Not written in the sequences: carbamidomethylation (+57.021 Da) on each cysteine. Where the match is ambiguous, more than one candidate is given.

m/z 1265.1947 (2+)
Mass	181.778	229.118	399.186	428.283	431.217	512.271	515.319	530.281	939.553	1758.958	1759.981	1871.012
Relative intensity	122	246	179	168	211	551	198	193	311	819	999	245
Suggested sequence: VESTLIQPTFVIDFPVEVSPLAK (0.90)
Monoisotopic mass: 2528.3778 Da
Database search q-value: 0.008
Measured neutral mass: 2528.375 Da
Order not fixed by the main ion series: V1-E2, S3-L5, I6-Q7, P8-F14, P15-V18, P20-K23
Peaks accounted for:
229.118: b2
399.186: b4-H2O
428.283: y4
512.271: b5-H2O
515.319: y5
530.281: b5
939.553: y9
1758.958: y16

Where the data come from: Sample details: organism: Trichodesmium; material: colonies of mixed morphology; setting: open ocean surface, subtropical Atlantic; extract: SDS protein extract, tryptic digest. Protease: trypsin. Measurements were performed with Q Exactive HF as the instrument.